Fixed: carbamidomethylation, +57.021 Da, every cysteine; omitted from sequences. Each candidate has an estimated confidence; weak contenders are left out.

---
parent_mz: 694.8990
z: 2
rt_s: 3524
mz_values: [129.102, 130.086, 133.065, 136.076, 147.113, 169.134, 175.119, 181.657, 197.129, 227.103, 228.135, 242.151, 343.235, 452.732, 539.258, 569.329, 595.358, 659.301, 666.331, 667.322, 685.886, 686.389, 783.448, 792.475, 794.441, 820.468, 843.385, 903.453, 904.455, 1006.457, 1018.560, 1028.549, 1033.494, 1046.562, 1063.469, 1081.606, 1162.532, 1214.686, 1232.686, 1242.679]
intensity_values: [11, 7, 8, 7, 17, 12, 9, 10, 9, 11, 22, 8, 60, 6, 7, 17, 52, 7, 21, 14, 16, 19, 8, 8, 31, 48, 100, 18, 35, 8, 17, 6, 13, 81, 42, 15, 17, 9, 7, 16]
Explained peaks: 147.113 (y_1 +K) | 343.235 (y_3 +PV) | 569.329 (y_5 +PE) | 794.441 (y_8 +GPA) | 1232.686 (y_12) | 595.358 (b_5) | 820.468 (b_8 +GPA) | 1046.562 (b_10 +PE) | 1242.679 (b_12 +PV) | 129.102 (y_1-H2O) | 130.086 (y_1-NH3) | 1214.686 (y_12-H2O) | 1028.549 (b_10-H2O) | 792.475 (a_8) | 686.389 (precursor-NH3++) | 169.134 (int PV-CO) | 197.129 (int PV) | 227.103 (int PE)
Putative IDs:
1. RPLIDGPAPEPVK [highly likely]
PTMs: none
Monoisotopic mass: 1387.7823 Da
Precursor mass error: +0.8 ppm
Intensity explained: 51%
Bond coverage: 5 of 12
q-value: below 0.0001
Protein: Sulfite reductase [ferredoxin] (sir, P9WJ03)
Protein positions: 314-326
Taxon: Mycobacterium tuberculosis
Order taken from the database: P2-D5, G6-A8, P9-E10, P11-V12
Likely interfering peptide: INVGYPSPEEER, charge 2, m/z 695.34; its peaks: 175.119 (y_1) | 228.135 (b_2) | 659.301 (y_5) | 843.385 (y_7) | 1063.469 (y_9) | 1162.532 (y_10)

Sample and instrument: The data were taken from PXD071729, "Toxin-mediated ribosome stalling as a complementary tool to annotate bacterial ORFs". The sample originates from Mycobacterium tuberculosis H37Rv. The enzyme used for digestion was trypsin. Measured on Orbitrap Eclipse.